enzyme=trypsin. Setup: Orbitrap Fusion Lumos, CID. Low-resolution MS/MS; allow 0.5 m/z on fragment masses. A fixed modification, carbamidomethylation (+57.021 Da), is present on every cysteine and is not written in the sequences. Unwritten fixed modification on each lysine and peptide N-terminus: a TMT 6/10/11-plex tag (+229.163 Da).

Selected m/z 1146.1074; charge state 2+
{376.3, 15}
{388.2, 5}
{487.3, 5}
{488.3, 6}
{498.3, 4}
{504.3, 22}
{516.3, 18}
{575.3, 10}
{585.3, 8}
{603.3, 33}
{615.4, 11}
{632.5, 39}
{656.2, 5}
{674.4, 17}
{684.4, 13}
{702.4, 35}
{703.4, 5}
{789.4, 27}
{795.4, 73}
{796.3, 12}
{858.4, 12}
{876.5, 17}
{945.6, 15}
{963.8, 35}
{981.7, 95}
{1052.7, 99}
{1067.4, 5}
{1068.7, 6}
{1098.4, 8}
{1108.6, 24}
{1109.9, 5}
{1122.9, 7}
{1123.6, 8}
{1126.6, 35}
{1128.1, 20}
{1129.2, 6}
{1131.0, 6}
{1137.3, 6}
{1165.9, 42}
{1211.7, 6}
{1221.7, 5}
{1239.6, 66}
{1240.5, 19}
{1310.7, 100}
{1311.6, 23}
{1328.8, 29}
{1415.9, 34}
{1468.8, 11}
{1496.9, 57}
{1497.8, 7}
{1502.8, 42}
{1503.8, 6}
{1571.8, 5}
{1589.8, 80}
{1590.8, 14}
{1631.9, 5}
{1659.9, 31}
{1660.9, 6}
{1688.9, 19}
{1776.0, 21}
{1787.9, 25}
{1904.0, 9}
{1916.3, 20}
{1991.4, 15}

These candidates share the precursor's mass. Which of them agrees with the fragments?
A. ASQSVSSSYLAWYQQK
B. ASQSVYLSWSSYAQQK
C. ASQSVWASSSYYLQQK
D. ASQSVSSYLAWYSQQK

A; ASQSVSSSYLAWYQQK.

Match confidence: almost certain
Peak labels:
- 376.3: y1
- 388.2: b2
- 487.3: y2-17
- 488.3: a3
- 498.3: b3-18
- 504.3: y2
- 516.3: b3
- 575.3: a4
- 585.3: b4-18
- 603.3: b4
- 615.4: y3-17
- 632.5: y3
- 674.4: a5
- 684.4: b5-18
- 702.4: b5
- 703.4: b5 M+1
- 789.4: b6
- 795.4: y4
- 796.3: y4 M+1
- 858.4: b7-18
- 876.5: b7
- 945.6: b8-18
- 963.8: b8 or y5-18
- 981.7: y5
- 1052.7: y6
- 1108.6: b9-18
- 1126.6: b9
- 1137.3: parent-18^2+
- 1165.9: y7
- 1211.7: a10
- 1221.7: b10-18
- 1239.6: b10
- 1240.5: b10 M+1
- 1310.7: b11
- 1311.6: b11 M+1
- 1328.8: y8
- 1415.9: y9
- 1468.8: a12
- 1496.9: b12
- 1497.8: b12 M+1
- 1502.8: y10
- 1503.8: y10 M+1
- 1571.8: y11-18
- 1589.8: y11
- 1590.8: y11 M+1
- 1631.9: a13
- 1659.9: b13
- 1660.9: b13 M+1
- 1688.9: y12
- 1776.0: y13
- 1787.9: b14
- 1904.0: y14